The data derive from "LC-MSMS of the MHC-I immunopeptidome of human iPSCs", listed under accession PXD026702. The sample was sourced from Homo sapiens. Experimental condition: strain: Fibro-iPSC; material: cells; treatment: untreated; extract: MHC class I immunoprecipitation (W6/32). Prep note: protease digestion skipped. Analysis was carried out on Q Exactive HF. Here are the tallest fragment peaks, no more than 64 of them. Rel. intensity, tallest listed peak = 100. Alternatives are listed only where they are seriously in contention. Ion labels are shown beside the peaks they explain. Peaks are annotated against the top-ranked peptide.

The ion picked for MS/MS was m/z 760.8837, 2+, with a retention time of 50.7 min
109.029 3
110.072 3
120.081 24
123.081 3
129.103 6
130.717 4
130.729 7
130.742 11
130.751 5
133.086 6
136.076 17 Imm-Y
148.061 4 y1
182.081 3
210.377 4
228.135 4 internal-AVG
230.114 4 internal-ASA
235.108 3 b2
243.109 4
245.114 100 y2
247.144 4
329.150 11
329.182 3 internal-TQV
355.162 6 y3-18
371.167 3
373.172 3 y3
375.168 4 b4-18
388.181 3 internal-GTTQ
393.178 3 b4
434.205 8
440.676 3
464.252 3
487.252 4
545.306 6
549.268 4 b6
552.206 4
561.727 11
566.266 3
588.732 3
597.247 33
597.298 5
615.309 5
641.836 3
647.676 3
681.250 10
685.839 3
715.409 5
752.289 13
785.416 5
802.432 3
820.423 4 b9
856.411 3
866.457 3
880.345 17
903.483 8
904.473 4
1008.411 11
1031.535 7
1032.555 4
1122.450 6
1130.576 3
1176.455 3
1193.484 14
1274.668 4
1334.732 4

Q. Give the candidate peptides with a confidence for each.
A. YASAVGIGTTQVQPE
Conf.: almost certain, 99%

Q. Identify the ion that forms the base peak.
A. For m/z 245.114, the assignment is y2: the last 2 residues (PE), charge 1+.

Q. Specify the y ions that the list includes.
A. y1, y2 and y3.

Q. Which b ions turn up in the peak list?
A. b2, b4, b6 and b9.